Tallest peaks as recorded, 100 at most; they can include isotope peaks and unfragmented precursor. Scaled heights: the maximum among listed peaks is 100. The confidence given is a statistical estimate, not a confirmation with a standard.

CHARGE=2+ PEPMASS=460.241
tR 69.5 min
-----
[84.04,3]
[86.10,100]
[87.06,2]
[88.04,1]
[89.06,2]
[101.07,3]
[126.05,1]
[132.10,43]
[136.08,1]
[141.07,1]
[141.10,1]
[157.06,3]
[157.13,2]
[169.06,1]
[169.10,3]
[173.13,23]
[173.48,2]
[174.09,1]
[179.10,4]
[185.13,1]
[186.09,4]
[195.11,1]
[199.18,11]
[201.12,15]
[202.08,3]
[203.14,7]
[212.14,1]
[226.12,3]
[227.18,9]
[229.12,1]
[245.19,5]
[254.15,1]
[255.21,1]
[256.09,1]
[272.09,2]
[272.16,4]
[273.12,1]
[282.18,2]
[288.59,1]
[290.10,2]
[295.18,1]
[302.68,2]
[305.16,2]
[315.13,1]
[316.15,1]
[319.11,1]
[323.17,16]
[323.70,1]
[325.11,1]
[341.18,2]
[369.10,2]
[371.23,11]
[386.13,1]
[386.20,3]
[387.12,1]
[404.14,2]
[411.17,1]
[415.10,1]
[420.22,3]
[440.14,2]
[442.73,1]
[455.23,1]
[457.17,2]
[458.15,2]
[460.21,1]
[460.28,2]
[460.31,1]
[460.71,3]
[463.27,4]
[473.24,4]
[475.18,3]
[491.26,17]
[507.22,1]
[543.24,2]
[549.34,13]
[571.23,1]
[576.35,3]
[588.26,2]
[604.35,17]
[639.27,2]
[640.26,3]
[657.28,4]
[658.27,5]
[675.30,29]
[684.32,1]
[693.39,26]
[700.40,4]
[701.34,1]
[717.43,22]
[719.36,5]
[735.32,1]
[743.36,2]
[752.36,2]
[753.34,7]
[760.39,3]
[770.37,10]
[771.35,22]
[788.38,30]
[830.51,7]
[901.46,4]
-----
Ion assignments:
* 132.10 = y1
* 245.19 = y2
* 719.36 = y7
* 201.12 = b2
* 272.16 = b3
* 386.20 = b4
* 473.24 = b5
* 675.30 = b7
* 788.38 = b8
* 227.18 = y2-H2O
* 701.34 = y7-H2O
* 254.15 = b3-H2O
* 455.23 = b5-H2O
* 543.24 = b6-NH3
* 657.28 = b7-H2O
* 658.27 = b7-NH3
* 770.37 = b8-H2O
* 771.35 = b8-NH3
* 173.13 = a2
* 760.39 = a8
* 157.13 = internal LA-CO
* 174.09 = internal NS-CO
* 185.13 = internal LA
* 186.09 = internal AN
* 202.08 = internal NS
* 229.12 = internal DL
* 272.09 = internal SSD-H2O
* 273.12 = internal ANS
* 290.10 = internal SSD
* 316.15 = internal SDL
* 404.14 = internal NSSD
* 86.10 = Imm-L/I
* 87.06 = Imm-N
* 88.04 = Imm-D
Suggested sequence: SLANSSDLL - confident, 99%
Monoisotopic mass: 918.4658 Da | Share of listed intensity explained: 57% | Bond coverage: 6 of 8 | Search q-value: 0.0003 | From protein: Proenkephalin-A (PENK, P01210) | Residues: 149-157

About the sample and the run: The origin of the sample is Homo sapiens. Sample details: run type: fraction series; strain: SK-N-MC expressing HLA-A*02:01; material: cells; health: Ewing sarcoma; treatment: untreated; extract: HLA class I peptides (bb7.2 immunoprecipitation); fraction: 10. These are peptides measured without any protease digest. The measurements were made on Orbitrap Fusion.